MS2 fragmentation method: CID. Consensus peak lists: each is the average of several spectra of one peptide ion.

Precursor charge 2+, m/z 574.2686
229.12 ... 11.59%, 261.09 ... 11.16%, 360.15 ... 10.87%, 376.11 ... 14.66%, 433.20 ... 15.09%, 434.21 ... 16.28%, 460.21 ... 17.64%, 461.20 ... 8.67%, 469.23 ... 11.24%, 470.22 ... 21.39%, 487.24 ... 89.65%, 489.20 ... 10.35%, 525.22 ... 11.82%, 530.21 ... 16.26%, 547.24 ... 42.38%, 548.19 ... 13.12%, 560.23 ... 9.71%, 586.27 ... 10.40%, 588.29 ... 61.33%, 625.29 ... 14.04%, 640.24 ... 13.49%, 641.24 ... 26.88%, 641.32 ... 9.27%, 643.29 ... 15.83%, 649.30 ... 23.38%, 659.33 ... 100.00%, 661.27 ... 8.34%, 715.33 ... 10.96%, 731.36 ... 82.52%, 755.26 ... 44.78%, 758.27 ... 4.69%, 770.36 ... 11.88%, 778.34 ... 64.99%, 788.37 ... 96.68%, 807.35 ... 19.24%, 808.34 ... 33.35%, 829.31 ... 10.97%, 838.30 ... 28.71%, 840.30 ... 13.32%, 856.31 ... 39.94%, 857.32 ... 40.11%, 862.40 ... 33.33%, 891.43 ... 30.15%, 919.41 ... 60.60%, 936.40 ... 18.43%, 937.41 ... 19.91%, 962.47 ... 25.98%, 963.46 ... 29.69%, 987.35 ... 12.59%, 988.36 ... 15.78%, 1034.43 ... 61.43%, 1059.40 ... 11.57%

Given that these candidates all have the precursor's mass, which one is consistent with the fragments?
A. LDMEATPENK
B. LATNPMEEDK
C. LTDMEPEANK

A fits best. The counts of b and y ions that match are 11 for A, 1 for B and 2 for C.

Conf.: almost certain, 99%
Peak annotations: y4 = 487.24 | y5 = 588.29 | y6 = 659.33 | y7 = 788.37 | y8 = 919.41 | y8 2+ = 460.21 | y9 = 1034.43 | b2 = 229.12 | b3 = 360.15 | b4 = 489.20 | b5 = 560.23 | y4-H2O = 469.23 | y4-NH3 = 470.22 | y6-H2O = 641.32 | y7-H2O = 770.36 | a4 = 461.20 | int. ME = 261.09 | int. DME = 376.11